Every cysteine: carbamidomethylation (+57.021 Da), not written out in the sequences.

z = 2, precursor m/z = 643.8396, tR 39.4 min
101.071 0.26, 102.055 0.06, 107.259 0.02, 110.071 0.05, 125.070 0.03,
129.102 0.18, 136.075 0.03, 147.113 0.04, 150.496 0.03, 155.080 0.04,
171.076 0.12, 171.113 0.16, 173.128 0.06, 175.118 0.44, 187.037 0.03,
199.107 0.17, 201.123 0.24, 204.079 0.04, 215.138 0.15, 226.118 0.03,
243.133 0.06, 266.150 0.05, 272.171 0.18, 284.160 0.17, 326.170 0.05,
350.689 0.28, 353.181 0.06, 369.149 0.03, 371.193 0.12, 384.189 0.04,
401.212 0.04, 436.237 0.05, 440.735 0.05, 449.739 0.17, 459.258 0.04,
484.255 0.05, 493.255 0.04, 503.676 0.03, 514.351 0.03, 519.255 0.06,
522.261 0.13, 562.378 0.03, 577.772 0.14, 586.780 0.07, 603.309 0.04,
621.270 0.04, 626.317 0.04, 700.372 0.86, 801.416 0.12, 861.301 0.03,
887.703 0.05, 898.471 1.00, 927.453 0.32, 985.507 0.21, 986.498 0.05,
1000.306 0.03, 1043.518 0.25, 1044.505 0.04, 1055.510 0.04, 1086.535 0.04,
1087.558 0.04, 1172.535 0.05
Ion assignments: y10 at 898.471 | y8 at 700.372 | y1 at 175.118 | y8++ at 350.689 | b2 at 201.123 | y11 at 985.507 | internal PT at 199.107 | y10++ at 449.739 | b3-H2O at 284.160 | internal PT-CO at 171.113 | b4-H2O at 371.193 | y9 at 801.416 | a2 at 173.128 | internal PTPG at 353.181 | y10-H2O++ at 440.735 | y11-H2O++ at 484.255 | y11++ at 493.255 | internal PG at 155.080 | y9++ at 401.212 | internal PGSAA at 384.189
What it could be:
#1 LSTSPTPGSAAAAR: 99%
Molecular formula: C53H91N17O20
Monoisotopic mass: 1285.6626 Da
Error: +1.6 ppm
Share of listed intensity explained: 58%
Backbone bonds with an ion: 6 of 13
Organism: Mus musculus
Neutral mass: 1285.665 Da
Residues whose order the peaks leave open: L1-S2, P7-A13

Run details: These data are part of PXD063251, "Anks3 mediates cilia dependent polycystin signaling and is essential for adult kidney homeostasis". The biological source of the sample is Mus musculus. The peptides result from digestion with trypsin. The mass spectrometer used for acquisition was Q Exactive Plus.